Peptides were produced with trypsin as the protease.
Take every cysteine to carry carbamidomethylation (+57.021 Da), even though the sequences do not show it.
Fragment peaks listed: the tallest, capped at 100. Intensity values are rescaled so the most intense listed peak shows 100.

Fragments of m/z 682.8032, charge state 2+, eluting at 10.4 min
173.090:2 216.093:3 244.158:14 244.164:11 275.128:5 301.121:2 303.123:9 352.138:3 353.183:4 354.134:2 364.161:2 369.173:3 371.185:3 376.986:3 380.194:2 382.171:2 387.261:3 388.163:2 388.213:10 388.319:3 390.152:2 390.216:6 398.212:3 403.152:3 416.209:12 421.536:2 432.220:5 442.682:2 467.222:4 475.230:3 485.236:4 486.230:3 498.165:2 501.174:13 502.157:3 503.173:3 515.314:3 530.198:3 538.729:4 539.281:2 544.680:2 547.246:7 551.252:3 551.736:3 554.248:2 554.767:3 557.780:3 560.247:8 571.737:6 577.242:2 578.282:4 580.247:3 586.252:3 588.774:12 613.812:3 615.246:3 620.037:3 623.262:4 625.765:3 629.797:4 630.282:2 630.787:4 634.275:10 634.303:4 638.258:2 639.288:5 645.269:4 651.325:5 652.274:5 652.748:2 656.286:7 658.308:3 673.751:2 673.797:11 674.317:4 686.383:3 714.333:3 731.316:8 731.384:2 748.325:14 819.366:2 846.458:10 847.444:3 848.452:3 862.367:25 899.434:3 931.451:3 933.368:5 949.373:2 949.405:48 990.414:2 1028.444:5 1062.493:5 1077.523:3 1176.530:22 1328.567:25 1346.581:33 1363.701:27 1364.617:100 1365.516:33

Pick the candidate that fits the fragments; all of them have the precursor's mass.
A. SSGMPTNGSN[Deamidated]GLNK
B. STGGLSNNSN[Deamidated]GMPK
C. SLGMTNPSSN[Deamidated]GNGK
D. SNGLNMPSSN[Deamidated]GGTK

B, sequence STGGLSNNSN[Deamidated]GMPK.

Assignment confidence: 98%
Peak labels:
- y2, 244.164
- y4, 432.220
- y5, 547.246
- y6, 634.275
- y7, 748.325
- y8, 862.367
- y9, 949.405
- y10, 1062.493
- y11(2+), 560.247
- y12, 1176.530
- y12(2+), 588.774
- y13(2+), 639.288
- b4, 303.123
- b5, 416.209
- b10, 933.368
- b11, 990.414
- y7-17, 731.316
- y11-18(2+), 551.252
- y11-17(2+), 551.736
- y12-17(2+), 580.247
- y13-18(2+), 630.282
- y13-17(2+), 630.787
- b6-18, 485.236
- precursor-18(2+), 673.797
- SNNS internal, 403.152